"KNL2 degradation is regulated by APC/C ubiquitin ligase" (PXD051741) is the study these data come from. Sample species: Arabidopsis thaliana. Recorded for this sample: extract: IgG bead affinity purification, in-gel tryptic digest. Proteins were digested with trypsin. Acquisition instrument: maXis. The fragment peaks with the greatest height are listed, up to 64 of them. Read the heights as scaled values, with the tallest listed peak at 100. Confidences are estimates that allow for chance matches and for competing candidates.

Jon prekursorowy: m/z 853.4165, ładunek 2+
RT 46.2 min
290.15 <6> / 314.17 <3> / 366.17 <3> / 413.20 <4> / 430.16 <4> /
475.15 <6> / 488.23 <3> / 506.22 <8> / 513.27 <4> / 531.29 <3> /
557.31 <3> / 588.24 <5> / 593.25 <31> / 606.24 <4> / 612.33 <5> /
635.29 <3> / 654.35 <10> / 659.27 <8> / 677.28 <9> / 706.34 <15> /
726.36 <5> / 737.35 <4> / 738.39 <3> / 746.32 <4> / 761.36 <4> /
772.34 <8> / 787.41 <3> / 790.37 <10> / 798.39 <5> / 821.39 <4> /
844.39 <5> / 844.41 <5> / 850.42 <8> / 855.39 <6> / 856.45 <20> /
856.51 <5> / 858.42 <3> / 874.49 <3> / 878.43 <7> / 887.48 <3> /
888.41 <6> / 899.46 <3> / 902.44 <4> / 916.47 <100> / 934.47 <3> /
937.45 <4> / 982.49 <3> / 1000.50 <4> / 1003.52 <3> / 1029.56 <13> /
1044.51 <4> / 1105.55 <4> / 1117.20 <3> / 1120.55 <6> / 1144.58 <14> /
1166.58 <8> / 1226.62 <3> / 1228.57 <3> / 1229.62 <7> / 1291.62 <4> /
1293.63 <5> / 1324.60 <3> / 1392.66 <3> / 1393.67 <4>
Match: LAETM[Oxidation]DLPIISTDDR [near certain, 99%]
Explained intensity: 55%
Cleavages seen: 10 of 14
Observed mass: 1704.818 Da
Assignments: [(290.15, "y2"), (314.17, "b3"), (506.22, "y4"), (593.25, "y5"), (659.27, "b6-18"), (677.28, "b6"), (706.34, "y6"), (726.36, "b7-64"), (761.36, "y13^2+"), (772.34, "b7-18"), (790.37, "b7"), (844.41, "parent-18^2+"), (916.47, "y8"), (982.49, "b9-18"), (1000.50, "b9"), (1029.56, "y9"), (1144.58, "y10"), (1291.62, "y11"), (1392.66, "y12"), (1393.67, "y12 isotope")]